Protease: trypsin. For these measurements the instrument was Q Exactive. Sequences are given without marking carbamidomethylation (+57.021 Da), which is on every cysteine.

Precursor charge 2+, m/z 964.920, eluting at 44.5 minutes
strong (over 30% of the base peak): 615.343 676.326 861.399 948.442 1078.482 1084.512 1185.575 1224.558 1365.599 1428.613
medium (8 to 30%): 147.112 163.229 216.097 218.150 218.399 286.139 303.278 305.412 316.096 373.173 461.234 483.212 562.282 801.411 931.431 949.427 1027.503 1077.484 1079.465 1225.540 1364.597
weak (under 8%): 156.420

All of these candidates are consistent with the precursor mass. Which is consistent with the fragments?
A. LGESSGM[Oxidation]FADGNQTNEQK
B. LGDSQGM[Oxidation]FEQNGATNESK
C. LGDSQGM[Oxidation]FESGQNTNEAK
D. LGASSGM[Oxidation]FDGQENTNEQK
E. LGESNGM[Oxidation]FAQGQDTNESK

Option: C; peptide: LGDSQGM[Oxidation]FESGQNTNEAK. Per candidate, the matched b and y ions number 2 for A, 7 for B, 12 for C, 1 for D and 4 for E.

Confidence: 99%
Peak assignments: 147.112 is y1, 216.097 is internal-SQ, 218.150 is y2, 286.139 is b3, 373.173 is b4, 461.234 is y4, 483.212 is b5-H2O, 562.282 is y5, 676.326 is y6, 861.399 is y8, 948.442 is y9, 1077.484 is y10, 1224.558 is y11, 1428.613 is y13